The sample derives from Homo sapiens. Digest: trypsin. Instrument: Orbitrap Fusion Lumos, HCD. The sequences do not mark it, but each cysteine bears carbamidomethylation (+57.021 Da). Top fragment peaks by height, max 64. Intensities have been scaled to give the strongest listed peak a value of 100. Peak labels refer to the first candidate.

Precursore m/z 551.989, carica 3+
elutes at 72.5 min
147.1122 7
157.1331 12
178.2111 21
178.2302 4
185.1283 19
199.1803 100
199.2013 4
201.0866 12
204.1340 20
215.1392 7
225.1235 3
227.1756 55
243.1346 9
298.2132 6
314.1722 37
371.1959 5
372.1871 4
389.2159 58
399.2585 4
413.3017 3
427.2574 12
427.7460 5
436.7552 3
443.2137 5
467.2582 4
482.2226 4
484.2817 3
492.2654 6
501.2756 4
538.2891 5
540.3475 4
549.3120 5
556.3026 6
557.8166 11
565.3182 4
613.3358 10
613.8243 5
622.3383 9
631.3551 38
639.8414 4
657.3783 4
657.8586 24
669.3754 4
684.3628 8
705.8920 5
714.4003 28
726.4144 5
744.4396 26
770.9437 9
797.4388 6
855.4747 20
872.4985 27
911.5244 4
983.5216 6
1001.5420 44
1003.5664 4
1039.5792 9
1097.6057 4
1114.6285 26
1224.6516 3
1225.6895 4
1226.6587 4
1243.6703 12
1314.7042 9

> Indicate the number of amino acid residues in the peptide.
14 residues long.

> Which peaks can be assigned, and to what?
m/z 147.1122: y1+
m/z 204.1340: y2+
m/z 389.2159: y4+
m/z 631.3551: y5+
m/z 744.4396: y6+
m/z 872.4985: y7+
m/z 436.7552: y7++
m/z 1001.5420: y8+
m/z 501.2756: y8++
m/z 1114.6285: y9+
m/z 557.8166: y9++
m/z 1243.6703: y10+
m/z 622.3383: y10++
m/z 1314.7042: y11+
m/z 657.8586: y11++
m/z 714.4003: y12++
m/z 770.9437: y13++
m/z 227.1756: b2+
m/z 540.3475: b5+
m/z 372.1871: y4-NH3+
m/z 855.4747: y7-NH3+
m/z 983.5216: y8-H2O+
m/z 492.2654: y8-H2O++
m/z 1097.6057: y9-NH3+
m/z 613.3358: y10-H2O++
m/z 613.8243: y10-NH3++
m/z 705.8920: y12-NH3++
m/z 199.1803: a2+
m/z 157.1331: internal LA-CO
m/z 185.1283: internal LA
m/z 201.0866: internal AE
m/z 215.1392: internal EL-CO
m/z 225.1235: internal EL-H2O
m/z 243.1346: internal EL
m/z 298.2132: internal LLA
m/z 314.1722: internal LAE
m/z 371.1959: internal LEQ
m/z 427.2574: internal LLAE
m/z 443.2137: internal AELE
m/z 484.2817: internal LEQL

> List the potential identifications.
{"ILLAELEQLK[GG]GQGK": "high"}

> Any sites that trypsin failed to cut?
The peptide contains none.